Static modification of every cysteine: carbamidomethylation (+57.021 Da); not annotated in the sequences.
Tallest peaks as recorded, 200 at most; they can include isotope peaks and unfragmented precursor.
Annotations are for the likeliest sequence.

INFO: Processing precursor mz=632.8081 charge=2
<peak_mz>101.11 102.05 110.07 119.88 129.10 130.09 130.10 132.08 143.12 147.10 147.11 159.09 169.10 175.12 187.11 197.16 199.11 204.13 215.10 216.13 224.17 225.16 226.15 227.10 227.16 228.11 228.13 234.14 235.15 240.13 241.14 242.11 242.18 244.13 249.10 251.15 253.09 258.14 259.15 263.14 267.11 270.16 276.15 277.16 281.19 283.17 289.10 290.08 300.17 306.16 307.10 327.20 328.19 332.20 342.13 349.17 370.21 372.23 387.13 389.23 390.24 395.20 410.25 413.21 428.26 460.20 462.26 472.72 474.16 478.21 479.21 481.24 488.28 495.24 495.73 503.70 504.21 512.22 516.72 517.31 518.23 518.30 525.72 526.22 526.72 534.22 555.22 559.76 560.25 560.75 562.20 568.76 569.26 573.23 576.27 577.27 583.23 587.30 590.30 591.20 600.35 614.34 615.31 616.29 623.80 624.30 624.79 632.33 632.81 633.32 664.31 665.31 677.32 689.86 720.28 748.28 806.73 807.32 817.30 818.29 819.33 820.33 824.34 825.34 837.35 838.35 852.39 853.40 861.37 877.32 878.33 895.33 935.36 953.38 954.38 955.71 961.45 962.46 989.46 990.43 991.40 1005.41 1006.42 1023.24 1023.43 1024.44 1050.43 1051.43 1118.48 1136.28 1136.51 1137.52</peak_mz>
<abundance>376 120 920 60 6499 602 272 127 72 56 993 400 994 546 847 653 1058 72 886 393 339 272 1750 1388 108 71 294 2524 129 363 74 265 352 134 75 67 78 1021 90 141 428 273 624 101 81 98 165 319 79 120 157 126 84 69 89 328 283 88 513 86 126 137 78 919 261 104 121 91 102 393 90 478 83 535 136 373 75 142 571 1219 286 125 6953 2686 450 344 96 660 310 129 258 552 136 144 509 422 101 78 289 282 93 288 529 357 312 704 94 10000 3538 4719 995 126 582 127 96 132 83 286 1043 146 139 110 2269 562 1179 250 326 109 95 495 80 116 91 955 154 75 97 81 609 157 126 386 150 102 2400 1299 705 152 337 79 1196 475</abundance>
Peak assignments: a1 101.11, immonium E 102.05, immonium H 110.07, y1-H2O 129.10, y1-NH3 130.09, y1-H2O isotope 130.10, y1 147.11, immonium W 159.09, b2-H2O 224.17, b2-NH3 225.16, b2 242.18, y2-H2O 258.14, y2-H2O isotope 259.15, y2 276.15, y2 isotope 277.16, y3-H2O 395.20, b3-H2O 410.25, y3 413.21, b3 428.26, internal LWC 460.20, b7²⁺ 495.24, b7²⁺ isotope 495.73, y7-NH3²⁺ 503.70, y7-NH3²⁺ isotope 504.21, y7²⁺ 512.22, b8²⁺ 559.76, b8²⁺ isotope 560.25, b8²⁺ 2nd isotope 560.75, internal CTYH 562.20, y8²⁺ 568.76, y8²⁺ isotope 569.26, y4 576.27, precursor-H2O²⁺ 623.80, precursor-NH3²⁺ 624.30, precursor²⁺ 632.81, y5 677.32, y6-H2O 819.33, y6-NH3 820.33, y6 837.35, y6 isotope 838.35, b6 852.39, b7 989.46, y7-H2O 1005.41, y7-H2O isotope 1006.42, y7 1023.43, y7 isotope 1024.44, y8 1136.51, y8 isotope 1137.52
Top candidate: KLWCTYHEK [0.99]
Theoretical neutral mass: 1263.6070 Da; Precursor error: -4.3 ppm; Species: Homo sapiens; Precursor neutral mass: 1263.602 Da; Order not fixed by the main ion series: none
Further peaks fit a co-eluting peptide: VDPECSVEDSK/2 at m/z 632.77, with b2 215.10, y2 234.14, y3 349.17, y4 478.21, y6 664.31, y7 824.34, y8 953.38

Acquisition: The sample under study is from Homo sapiens. Recorded for this sample: material: glioblastoma cell line cells. Acquired with HCD fragmentation.